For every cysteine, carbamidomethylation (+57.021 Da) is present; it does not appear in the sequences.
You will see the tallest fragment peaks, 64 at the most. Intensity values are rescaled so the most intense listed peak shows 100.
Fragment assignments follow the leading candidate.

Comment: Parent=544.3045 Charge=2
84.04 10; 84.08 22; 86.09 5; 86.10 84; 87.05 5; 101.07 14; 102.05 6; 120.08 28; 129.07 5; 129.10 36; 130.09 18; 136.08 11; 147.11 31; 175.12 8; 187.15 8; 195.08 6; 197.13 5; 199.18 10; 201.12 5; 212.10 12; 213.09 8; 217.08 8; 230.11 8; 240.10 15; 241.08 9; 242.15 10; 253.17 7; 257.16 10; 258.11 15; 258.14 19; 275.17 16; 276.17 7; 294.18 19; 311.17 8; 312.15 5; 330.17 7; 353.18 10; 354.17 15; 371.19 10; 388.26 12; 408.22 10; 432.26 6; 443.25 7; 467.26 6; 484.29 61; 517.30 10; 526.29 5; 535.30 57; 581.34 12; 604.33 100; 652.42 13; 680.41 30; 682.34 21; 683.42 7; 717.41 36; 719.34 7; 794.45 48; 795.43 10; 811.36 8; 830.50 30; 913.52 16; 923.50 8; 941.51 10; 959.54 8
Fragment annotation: imm. E-H2O = 84.04, imm. K-NH3 = 84.08, imm. L/I = 86.10, a1 = 101.07, imm. E = 102.05, y1-H2O = 129.10, y1-NH3 = 130.09, y1 = 147.11, internal IS = 201.12, internal SE = 217.08, a2 = 230.11, b2-H2O = 240.10, b2-NH3 = 241.08, internal IQ = 242.15, y2-H2O = 257.16, b2 = 258.11, y2-NH3 = 258.14, y2 = 275.17, internal ISE-H2O = 312.15, internal ISE = 330.17, b3-H2O = 353.18, b3-NH3 = 354.17, b3 = 371.19, y3 = 388.26, internal ELIS = 443.25, y4 = 517.30, prec-H2O 2+ = 535.30, y5 = 604.33, b6-H2O = 682.34, y6 = 717.41, b7-H2O = 795.43, y7 = 830.50, y8 = 959.54
Peptide matches:
#1 QELISEIQK, probability 99%
Mods: none
Theoretical neutral mass: 1086.5921 Da
Mass error: +2.2 ppm
Cleavages seen: 8 of 8
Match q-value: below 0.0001
Source protein: RNA recognition motif-containing protein (TGRH88_030440, A0A7J6K8C8)
Residues: 886-894
Residues whose order the peaks leave open: none

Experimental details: The sample material stems from Toxoplasma gondii ME49. The sample: strain: ME49; extract: in-gel tryptic digest. Digest: trypsin. The mass spectrometer used for acquisition was Orbitrap Eclipse.